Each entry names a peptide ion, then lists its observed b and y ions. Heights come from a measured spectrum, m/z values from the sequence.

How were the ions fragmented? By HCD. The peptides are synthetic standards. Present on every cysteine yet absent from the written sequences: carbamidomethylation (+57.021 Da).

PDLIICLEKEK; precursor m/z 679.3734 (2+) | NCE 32
147.113 : 11 y1, 213.087 : 77 b2,
276.155 : 8 y2, 326.171 : 100 b3,
404.250 : 15 y3, 439.255 : 32 b4,
460.250 : 4 y7^2, 516.792 : 3 y8^2,
552.339 : 6 b5, 573.334 : 14 y9^2,
606.321 : 1 b10^2, 630.847 : 7 y10^2,
646.377 : 10 y5, 712.370 : 4 b6,
806.408 : 45 y6, 919.492 : 74 y7,
954.496 : 2 b8, 1032.576 : 29 y8,
1082.591 : 2 b9, 1145.660 : 16 y9,
1211.634 : 3 b10, 1260.687 : 16 y10

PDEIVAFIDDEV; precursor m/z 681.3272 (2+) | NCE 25
118.086 : 32 y1, 247.129 : 23 y2,
342.130 : 52 b3, 455.214 : 52 b4,
477.183 : 29 y4, 554.282 : 67 b5,
590.267 : 65 y5, 625.319 : 83 b6,
737.335 : 35 y6, 772.388 : 100 b7,
808.372 : 21 y7, 1115.526 : 21 b10

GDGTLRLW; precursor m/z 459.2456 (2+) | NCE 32
173.056 : 31 b2, 205.097 : 28 y1,
230.077 : 6 b3, 294.187 : 2 y4^2,
318.181 : 11 y2, 331.125 : 3 b4,
344.711 : 2 y5^2, 357.201 : 3 b7^2,
474.282 : 41 y3, 587.366 : 100 y4,
600.310 : 16 b6, 688.414 : 24 y5,
713.394 : 3 b7, 745.436 : 73 y6

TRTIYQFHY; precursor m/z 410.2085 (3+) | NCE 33
182.081 : 15 y1, 258.156 : 25 b2,
319.140 : 81 y2, 359.204 : 72 b3,
466.208 : 26 y3, 472.288 : 100 b4,
594.267 : 10 y4, 635.351 : 17 b5,
757.330 : 9 y5

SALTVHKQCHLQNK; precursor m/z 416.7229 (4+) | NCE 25
131.081 : 36 y2^2, 147.113 : 2 y1,
159.076 : 15 b2, 261.156 : 2 y2,
389.214 : 2 y3, 398.205 : 7 y9^3,
400.198 : 3 y6^2, 431.228 : 8 y10^3,
464.910 : 26 y11^3, 468.579 : 2 b12^3,
502.298 : 2 y4, 502.605 : 100 y12^3,
526.284 : 23 y13^3, 528.274 : 7 y8^2,
596.804 : 17 y9^2, 646.338 : 13 y10^2,
696.862 : 15 y11^2, 702.364 : 1 b12^2

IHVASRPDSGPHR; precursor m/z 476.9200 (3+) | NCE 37
175.119 : 41 y1, 251.150 : 44 b2,
350.219 : 6 b3, 383.186 : 6 y7^2,
409.231 : 3 y3, 466.252 : 5 y4,
504.752 : 6 y9^2, 540.271 : 66 y10^2,
553.284 : 37 y5, 589.805 : 100 y11^2,
658.334 : 10 y12^2, 668.311 : 3 y6,
765.364 : 25 y7, 1020.522 : 1 b10

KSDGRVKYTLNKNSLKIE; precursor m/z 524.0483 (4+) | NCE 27
148.060 : 47 y1, 261.145 : 17 y2,
331.161 : 11 b3, 352.203 : 6 y6^2,
386.227 : 2 b7^2, 389.239 : 9 y3,
416.250 : 13 y7^2, 464.265 : 40 b12^3,
473.272 : 6 y8^2, 518.283 : 21 b9^2,
531.290 : 6 b14^3, 568.985 : 11 b15^3,
574.825 : 6 b10^2, 588.344 : 38 y15^3,
589.356 : 30 y5, 611.683 : 38 b16^3,
626.686 : 17 y16^3, 631.846 : 28 b11^2,
649.378 : 26 b17^3, 655.697 : 100 y17^3,
695.894 : 23 b12^2, 703.398 : 30 y6,
852.973 : 6 b15^2, 945.536 : 4 y8